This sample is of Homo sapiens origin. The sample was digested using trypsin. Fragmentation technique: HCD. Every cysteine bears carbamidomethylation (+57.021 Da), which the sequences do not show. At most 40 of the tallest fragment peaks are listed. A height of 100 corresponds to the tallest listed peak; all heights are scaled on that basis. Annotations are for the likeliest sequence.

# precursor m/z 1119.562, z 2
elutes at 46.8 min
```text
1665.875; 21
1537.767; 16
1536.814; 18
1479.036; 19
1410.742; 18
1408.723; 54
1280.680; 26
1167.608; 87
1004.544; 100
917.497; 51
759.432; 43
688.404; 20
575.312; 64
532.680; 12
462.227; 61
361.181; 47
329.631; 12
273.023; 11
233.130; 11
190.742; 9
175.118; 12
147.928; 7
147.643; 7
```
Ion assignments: 1004.544 y10 | 1167.608 y11 | 575.312 y5 | 462.227 y4 | 1408.723 y13 | 917.497 y9 | 361.181 y3 | 759.432 y7 | 1280.680 y12 | 688.404 y6 | 1536.814 y14 | 175.118 y1 | 233.130 a2
First choice: M(+15.99)LGQQQQQLYSSAALLTGER - 0.99
PTMs: oxidation on M1; Calculated mass: 2237.1110 Da; Matched intensity: 82%; Cleavages seen: 12 of 19; Protein: Inhibitor of growth protein 2 (ING2, Q9H160); Position in protein: 1-20; Protein's organism: Homo sapiens; Observed mass: 2237.109 Da